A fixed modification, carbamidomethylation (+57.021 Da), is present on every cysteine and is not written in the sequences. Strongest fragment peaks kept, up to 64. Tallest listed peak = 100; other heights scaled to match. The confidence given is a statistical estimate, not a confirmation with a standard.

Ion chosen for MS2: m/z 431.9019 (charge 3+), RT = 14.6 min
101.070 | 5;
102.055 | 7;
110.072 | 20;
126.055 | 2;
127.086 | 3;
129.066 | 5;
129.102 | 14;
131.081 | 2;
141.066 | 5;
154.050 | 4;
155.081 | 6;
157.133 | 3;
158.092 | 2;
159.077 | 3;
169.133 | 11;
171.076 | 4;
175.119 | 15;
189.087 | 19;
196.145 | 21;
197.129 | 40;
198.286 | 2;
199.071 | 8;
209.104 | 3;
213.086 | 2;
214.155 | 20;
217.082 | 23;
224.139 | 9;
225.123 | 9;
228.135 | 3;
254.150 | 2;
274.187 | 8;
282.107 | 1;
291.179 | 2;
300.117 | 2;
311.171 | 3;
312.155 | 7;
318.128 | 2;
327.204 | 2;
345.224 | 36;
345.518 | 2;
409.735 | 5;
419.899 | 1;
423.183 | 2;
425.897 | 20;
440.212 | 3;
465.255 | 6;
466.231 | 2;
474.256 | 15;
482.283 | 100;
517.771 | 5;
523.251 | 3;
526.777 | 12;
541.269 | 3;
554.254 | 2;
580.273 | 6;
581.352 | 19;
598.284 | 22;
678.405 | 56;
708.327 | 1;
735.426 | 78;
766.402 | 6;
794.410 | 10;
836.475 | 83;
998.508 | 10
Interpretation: QLSETGPVHAVR
ID confidence: firm, 99%
Runners-up: none
Modified residues: none; Calculated mass: 1292.6837 Da; Matched intensity: 88%; Bonds covered: 9 of 11; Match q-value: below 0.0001; Species: Sordaria macrospora; Stretches of unproven order: Q1-L2, S3-E4
Peak annotations: 482.283: y4; 836.475: y8; 735.426: y7; 678.405: y6; 197.129: int. PV; 345.224: y3; 217.082: int. SE; 598.284: b6-H2O; 425.897: prec-H2O^3+; 214.155: a2; 110.072: immonium H; 189.087: int. SE-CO; 581.352: y5; 175.119: y1; 474.256: y9-H2O^2+; 526.777: y10^2+; 169.133: int. PV-CO; 794.410: b8-H2O; 224.139: b2-H2O; 225.123: b2-NH3; 199.071: int. SE-H2O; 274.187: y2; 312.155: b3-NH3; 102.055: immonium E; 465.255: y4-NH3; 155.081: int. GP; 517.771: y10-H2O^2+; 101.070: a1; 141.066: int. TG-H2O; 409.735: y8-H2O^2+; 127.086: int. GP-CO; 440.212: b4-H2O; 159.077: int. TG; 311.171: b3-H2O; 209.104: int. HA; 158.092: y1-NH3; 291.179: y5^2+; 300.117: int. SET-H2O; 466.231: b9-H2O^2+; 254.150: int. GPV; 318.128: int. SET; 131.081: int. TG-CO

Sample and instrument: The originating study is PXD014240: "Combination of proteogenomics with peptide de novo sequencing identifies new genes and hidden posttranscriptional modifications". Derived from Sordaria macrospora. The sample: strain: R19027 (wild type); genotype: wild type; genome: PRJNA391581; material: mycelium; time: 7 days; medium: BMM liquid medium; method: trypsin digestion, pH 8. The peptides come from proteins digested with trypsin.